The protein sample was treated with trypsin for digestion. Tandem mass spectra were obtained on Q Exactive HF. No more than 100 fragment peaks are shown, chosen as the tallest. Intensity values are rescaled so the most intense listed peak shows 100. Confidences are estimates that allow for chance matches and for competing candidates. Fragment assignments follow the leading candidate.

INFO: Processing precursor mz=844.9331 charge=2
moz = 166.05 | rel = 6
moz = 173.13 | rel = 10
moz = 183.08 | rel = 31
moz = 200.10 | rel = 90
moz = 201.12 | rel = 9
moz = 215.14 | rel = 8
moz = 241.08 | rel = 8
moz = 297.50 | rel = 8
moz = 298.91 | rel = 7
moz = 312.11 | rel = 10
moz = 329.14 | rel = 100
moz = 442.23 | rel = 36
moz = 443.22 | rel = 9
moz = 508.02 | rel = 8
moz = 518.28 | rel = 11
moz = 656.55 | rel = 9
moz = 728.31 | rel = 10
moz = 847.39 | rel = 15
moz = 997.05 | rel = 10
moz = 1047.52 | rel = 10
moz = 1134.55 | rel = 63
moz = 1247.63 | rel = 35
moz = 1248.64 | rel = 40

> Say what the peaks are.
ion	m/z
internal IS-CO	173.13
b2-NH3	183.08
b2	200.10
internal IS	201.12
b3-NH3	312.11
b3	329.14
b4	442.23
y4	518.28
y7	847.39
y9	1047.52
y10	1134.55
y11	1247.63
y11+i	1248.64

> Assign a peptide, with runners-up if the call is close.
AQEIISSIEAEEIEK, probability 99%